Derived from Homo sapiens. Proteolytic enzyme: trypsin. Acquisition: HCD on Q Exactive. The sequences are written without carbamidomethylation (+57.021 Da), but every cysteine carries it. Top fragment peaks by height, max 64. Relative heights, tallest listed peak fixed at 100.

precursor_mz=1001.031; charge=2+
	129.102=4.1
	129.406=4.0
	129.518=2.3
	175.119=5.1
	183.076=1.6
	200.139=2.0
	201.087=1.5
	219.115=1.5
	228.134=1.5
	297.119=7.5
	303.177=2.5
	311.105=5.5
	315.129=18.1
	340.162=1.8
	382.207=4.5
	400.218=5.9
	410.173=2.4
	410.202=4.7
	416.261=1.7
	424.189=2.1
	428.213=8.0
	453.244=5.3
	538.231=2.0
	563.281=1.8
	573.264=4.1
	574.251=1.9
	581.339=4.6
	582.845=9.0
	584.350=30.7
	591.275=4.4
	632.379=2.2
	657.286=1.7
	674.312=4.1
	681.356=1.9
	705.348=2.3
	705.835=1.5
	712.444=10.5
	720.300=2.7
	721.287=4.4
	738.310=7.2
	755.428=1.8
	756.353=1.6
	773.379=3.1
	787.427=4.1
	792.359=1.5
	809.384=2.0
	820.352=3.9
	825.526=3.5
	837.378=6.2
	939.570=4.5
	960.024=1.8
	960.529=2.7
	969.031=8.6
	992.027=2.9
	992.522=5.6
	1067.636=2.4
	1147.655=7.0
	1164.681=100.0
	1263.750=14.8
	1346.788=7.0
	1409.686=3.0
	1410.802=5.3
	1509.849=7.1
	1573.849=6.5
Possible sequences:
- EANIYM[+15.9949]VPQNIKPALQR	very strong
Explained intensity: 90%; Cleavages seen: 14 of 16; Protein: Dysferlin (DYSF, O75923); Observed mass: 2000.047 Da; Stretches of unproven order: E1-A2, P13-A14
Marked peaks: 1164.68 y10, 584.35 y5, 315.13 b3, 1263.75 y11, 712.44 y6, 582.85 y10²⁺, 969.03 parent-CH4SO²⁺, 428.21 b4, 297.12 b3-H2O, 738.31 b6, 1509.85 y13-CH4SO, 1346.79 y12-CH4SO, 1147.66 y10-NH3, 1573.85 y13, 837.38 b7, 400.22 a4, 992.52 parent-NH3²⁺, 311.11 internal-YM[+15.9949], 453.24 internal-PQNI, 175.12 y1, 410.20 b4-H2O, 581.34 internal-PQNIK, 939.57 y8, 721.29 b6-NH3, 591.28 b5, 674.31 b6-CH4SO, 573.26 b5-H2O, 787.43 y13²⁺, 820.35 b7-NH3, 825.53 y7, 773.38 b7-CH4SO, 992.03 parent-H2O²⁺, 720.30 b6-H2O, 303.18 y2, 1067.64 y9, 410.17 internal-YM[+15.9949]V, 632.38 y11²⁺, 424.19 internal-IYM[+15.9949], 200.14 internal-NI-CO, 538.23 internal-NIYM[+15.9949], 809.38 a7, 574.25 b5-NH3, 563.28 a5, 340.16 internal-PQN, 755.43 y13-CH4SO²⁺, 416.26 y3, 183.08 b2-H2O, 201.09 b2, 228.13 internal-NI